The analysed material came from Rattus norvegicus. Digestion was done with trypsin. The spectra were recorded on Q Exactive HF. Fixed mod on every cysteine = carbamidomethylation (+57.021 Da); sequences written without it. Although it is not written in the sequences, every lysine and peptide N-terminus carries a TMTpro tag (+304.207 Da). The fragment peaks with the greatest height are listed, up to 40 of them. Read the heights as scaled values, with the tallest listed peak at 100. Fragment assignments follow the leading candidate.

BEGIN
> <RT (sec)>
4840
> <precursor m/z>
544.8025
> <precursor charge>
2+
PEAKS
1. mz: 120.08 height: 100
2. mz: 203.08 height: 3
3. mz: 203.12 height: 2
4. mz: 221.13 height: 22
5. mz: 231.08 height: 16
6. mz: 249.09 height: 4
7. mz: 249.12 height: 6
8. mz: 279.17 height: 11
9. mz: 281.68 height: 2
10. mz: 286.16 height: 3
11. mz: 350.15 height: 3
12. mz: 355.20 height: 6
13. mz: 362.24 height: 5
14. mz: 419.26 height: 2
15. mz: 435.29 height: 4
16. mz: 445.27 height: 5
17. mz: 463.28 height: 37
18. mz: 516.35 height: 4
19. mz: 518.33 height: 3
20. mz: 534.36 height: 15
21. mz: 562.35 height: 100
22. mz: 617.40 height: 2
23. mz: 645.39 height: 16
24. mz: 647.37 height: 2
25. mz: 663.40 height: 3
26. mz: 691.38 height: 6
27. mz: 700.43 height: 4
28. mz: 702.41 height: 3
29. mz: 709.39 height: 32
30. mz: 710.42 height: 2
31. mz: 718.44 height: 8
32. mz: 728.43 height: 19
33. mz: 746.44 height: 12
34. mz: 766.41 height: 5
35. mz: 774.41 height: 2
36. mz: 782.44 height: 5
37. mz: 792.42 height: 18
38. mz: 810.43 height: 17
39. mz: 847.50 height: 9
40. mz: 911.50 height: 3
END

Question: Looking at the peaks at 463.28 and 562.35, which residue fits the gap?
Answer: Delta = 99.07; match: valine (V) (residue mass 99.07).

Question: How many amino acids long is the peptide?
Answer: Residues: 7.

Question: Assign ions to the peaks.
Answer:
y2	279.17
b1	362.24
b2	463.28
b3	562.35
b4	709.39
b5	810.43
b2-H2O	445.27
b4-CH4SO	645.39
b4-H2O	691.38
b5-CH4SO	746.44
b5-H2O	792.42
a2	435.29
a3	534.36
a5	782.44
internal-TF-CO	221.13
internal-M(+15.99)T-H2O	231.08
internal-M(+15.99)T	249.09
internal-TF	249.12
immonium F	120.08

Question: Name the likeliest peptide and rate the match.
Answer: GTVM(+15.99)TFL
Confidence: 98%

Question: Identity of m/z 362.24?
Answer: m/z 362.24: b1, the first residue (G), charge 1+.

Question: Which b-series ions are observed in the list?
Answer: b1, b2, b3, b4 and b5.